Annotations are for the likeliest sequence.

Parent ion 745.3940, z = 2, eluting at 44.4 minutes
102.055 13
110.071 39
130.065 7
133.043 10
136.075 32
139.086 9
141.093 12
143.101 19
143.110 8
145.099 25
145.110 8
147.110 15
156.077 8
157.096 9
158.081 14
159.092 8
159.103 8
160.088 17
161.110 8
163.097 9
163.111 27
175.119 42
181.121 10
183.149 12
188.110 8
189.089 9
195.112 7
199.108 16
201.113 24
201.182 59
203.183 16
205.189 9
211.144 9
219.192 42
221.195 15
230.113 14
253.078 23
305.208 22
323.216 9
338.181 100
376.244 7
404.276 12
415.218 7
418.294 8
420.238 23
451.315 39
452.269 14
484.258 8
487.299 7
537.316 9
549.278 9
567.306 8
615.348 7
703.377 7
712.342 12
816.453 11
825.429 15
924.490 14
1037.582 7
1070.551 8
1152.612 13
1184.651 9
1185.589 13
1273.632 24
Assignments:
| m/z | ion |
|---|---|
| 175.119 | y1 +R |
| 338.181 | y2 +Y |
| 1070.551 | y8 |
| 420.238 | b1 +(itraq8)-D |
| 549.278 | b2 +E |
| 712.342 | b3 +Y |
| 825.429 | b4 +L |
| 924.490 | b5 +V |
| 1037.582 | b6 +L |
| 1152.612 | b7 +D |
| 102.055 | imm. E |
| 136.075 | imm. Y |
Sequence: (itraq8)-DEYLVLDYR
Confidence: high, 99%
Could also be: none found
Molecular formula: C61[13C]7H104N15[15N]O21 | Calculated mass: 1488.7767 Da | Backbone bonds with an ion: 8 of 8 | Protein match: Small ribosomal subunit protein mS40 (C7M84_017284, A0A423SKP5) | Taxon: Penaeus vannamei | Precursor neutral mass: 1488.773 Da

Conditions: Biological source: Penaeus vannamei. Experimental condition: material: hepatopancreas; treatment: white spot syndrome virus infection; time: 12 h post infection. The digesting enzyme was trypsin. Tandem mass spectra were obtained on Q Exactive HF.